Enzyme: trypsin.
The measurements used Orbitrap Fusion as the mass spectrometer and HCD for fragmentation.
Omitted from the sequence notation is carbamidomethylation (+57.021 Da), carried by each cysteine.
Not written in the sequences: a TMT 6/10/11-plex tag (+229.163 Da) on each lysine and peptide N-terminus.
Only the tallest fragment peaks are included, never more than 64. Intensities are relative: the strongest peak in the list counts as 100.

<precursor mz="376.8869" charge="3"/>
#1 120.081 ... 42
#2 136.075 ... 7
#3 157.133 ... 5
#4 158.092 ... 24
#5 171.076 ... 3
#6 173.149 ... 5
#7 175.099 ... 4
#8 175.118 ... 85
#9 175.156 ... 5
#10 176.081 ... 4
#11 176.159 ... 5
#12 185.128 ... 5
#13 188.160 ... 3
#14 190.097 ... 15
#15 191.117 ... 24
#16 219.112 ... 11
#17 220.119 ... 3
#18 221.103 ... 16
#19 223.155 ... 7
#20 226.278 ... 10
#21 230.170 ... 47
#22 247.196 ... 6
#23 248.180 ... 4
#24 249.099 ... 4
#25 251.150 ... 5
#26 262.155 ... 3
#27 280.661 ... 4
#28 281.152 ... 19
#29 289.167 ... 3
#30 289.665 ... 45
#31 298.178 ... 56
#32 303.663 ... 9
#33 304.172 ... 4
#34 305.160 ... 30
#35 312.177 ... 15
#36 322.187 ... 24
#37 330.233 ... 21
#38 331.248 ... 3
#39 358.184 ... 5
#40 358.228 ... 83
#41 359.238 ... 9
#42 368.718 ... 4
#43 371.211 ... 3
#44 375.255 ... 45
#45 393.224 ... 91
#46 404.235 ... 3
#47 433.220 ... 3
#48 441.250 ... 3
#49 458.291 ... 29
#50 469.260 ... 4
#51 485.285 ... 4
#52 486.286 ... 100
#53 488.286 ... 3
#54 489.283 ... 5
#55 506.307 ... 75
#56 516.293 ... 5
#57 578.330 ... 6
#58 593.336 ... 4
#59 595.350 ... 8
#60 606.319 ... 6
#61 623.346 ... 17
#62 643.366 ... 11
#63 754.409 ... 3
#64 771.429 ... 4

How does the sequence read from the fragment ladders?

The 3+ precursor at m/z 376.8869 corresponds to a neutral mass of 1127.639 Da.

Take water plus a proton (19.018) as the start and read the y series from the C-terminus:
y1 175.118: +156.100 = R
y2 322.187: +147.069 = F
y3 393.224: +71.037 = A
y4 506.307: +113.083 = L/I
y5 643.366: +137.059 = H
y6 771.429: +128.063 = Q
Intact peptide (MH+) less the final y ion: 357.22 = Q with the terminal +229.16

We read the b series from the N-terminus, starting from a proton (1.007):
b1 358.228: +357.221 = Q with the terminal +229.16
b2 486.286: +128.058 = Q
b3 623.346: +137.060 = H

QQHLAFR is the matched peptide, and its calculated mass is 1127.640 Da. The mass differences alone cannot distinguish L from I.

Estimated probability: 0.99
Peak labels: 120.081: imm F | 157.133: int(LA-CO) | 158.092: y1-NH3 | 175.118: y1 | 185.128: int(LA) | 191.117: int(AF-CO) | 219.112: int(AF) | 223.155: int(HL-CO) | 230.170: cleaved tag | 251.150: int(HL) | 303.663: b3-NH3(2+) | 305.160: y2-NH3 | 312.177: b3(2+) | 322.187: y2 | 330.233: a1 | 358.228: b1 | 368.718: b4(2+) | 371.211: prec-NH3(3+) | 393.224: y3 | 404.235: b5(2+) | 458.291: a2 | 469.260: b2-NH3 | 486.286: b2 | 489.283: y4-NH3 | 506.307: y4 | 595.350: a3 | 606.319: b3-NH3 | 623.346: b3 | 643.366: y5 | 771.429: y6